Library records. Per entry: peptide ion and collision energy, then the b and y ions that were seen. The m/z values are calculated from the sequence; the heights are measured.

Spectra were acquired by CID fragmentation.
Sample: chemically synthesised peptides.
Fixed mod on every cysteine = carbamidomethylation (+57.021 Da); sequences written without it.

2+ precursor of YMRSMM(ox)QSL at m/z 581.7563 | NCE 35
219.134 21 y2
295.111 4 b2
347.193 7 y3
408.664 2 b6 2+
434.704 4 y7 2+
451.212 24 b3
472.693 22 b7 2+
494.228 10 y4
516.209 100 b8 2+
538.244 17 b4
625.268 3 y5
669.285 9 b5
712.300 6 y6
816.320 25 b6
868.402 22 y7
944.379 41 b7
999.442 2 y8
1031.411 4 b8

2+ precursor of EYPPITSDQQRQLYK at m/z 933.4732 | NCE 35
310.176 1 y2
600.303 1 b5
707.420 1 y5
738.894 2 y12 2+
778.889 14 b13 2+
787.420 100 y13 2+
860.420 4 b14 2+
868.952 13 y14 2+
903.409 2 b8
963.537 10 y7
1078.564 2 y8
1165.596 4 y9
1266.644 5 y10
1476.781 5 y12
1556.770 3 b13
1719.834 1 b14

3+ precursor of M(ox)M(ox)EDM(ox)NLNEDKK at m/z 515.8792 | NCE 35
195.621 5 y3 2+
275.208 2 y2
295.078 2 b2
317.164 2 y5 2+
373.706 4 y6 2+
390.235 4 y3
424.121 2 b3
430.727 6 y7 2+
504.245 100 y8 2+
539.148 5 b4
561.758 6 y9 2+
626.280 3 y10 2+
633.320 65 y5
686.183 18 b5
700.262 6 b11 2+
746.404 4 y6
800.226 38 b6
860.447 1 y7
913.310 4 b7

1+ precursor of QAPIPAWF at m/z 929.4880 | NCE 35
352.166 9 y2
410.240 3 b4
423.203 1 y3
507.293 1 b5
520.255 100 y4
578.330 8 b6
730.392 96 y6
764.409 51 b7

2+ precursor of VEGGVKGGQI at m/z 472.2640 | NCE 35
229.118 40 b2
286.140 4 b3
317.182 2 y3
342.687 2 b8 2+
343.161 4 b4
358.208 1 y8 2+
374.203 3 y4
406.717 35 b9 2+
422.730 6 y9 2+
442.230 10 b5
502.298 16 y5
570.325 3 b6
601.367 4 y6
627.346 3 b7
658.388 4 y7
684.367 2 b8
715.410 100 y8
812.426 9 b9
844.452 4 y9

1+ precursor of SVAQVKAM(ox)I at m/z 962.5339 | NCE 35
350.174 3 y3
386.203 11 b4
478.269 56 y4
485.272 44 b5
577.338 25 y5
613.367 8 b6
684.404 100 b7
705.396 16 y6
776.433 31 y7
831.439 70 b8
875.502 2 y8

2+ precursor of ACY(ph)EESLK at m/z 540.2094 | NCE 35
232.075 12 b2
260.197 6 y2
347.229 13 y3
424.676 13 y6 2+
475.105 9 b3
476.271 11 y4
504.691 56 y7 2+
604.147 4 b4
605.314 16 y5
733.190 6 b5
820.222 4 b6
848.344 100 y6
933.306 6 b7
1008.374 1 y7

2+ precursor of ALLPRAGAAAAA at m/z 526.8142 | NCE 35
161.092 3 y2
185.128 6 b2
232.129 1 y3
298.213 11 b3
303.166 1 y4
378.212 7 y9 2+
411.253 3 b9 2+
434.754 20 y10 2+
446.772 31 b10 2+
482.290 100 b11 2+
491.296 2 y11 2+
622.404 1 b6
679.425 2 b7
750.462 3 b8
755.416 42 y9
821.499 6 b9
868.500 5 y10
892.536 15 b10

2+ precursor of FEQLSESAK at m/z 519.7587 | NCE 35
218.150 3 y2
277.118 44 b2
305.182 11 y3
381.703 7 y7 2+
405.177 25 b3
434.225 8 y4
446.225 2 y8 2+
605.293 4 b5
634.341 39 y6
734.336 2 b6
762.399 100 y7
891.442 5 y8
892.405 4 b8

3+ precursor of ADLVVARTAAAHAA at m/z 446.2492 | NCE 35
185.098 1 y4 2+
187.071 16 b2
298.151 2 y3
300.155 11 b3
363.219 9 b7 2+
369.188 4 y4
384.709 20 y8 2+
399.224 19 b4
413.743 6 b8 2+
420.228 26 y9 2+
440.225 13 y5
469.762 75 y10 2+
484.780 8 b10 2+
498.292 6 b5
511.262 5 y6
519.296 32 y11 2+
520.298 21 b11 2+
569.329 4 b6
575.838 100 y12 2+
588.828 2 b12 2+
612.310 16 y7
624.346 1 b13 2+
633.352 4 y13 2+
725.430 1 b7

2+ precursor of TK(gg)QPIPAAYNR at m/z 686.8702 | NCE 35
289.162 2 y2
344.193 22 b2
346.180 1 y6 2+
402.722 1 y7 2+
452.225 6 y3
472.251 54 b3
515.277 2 y9 2+
523.262 5 y4
569.304 1 b4
594.299 2 y5
636.346 5 y10 2+
691.352 10 y6
804.436 2 y7
850.478 2 b7
901.489 100 y8
921.515 4 b8
1029.548 48 y9
1084.579 3 b9
1198.621 1 b10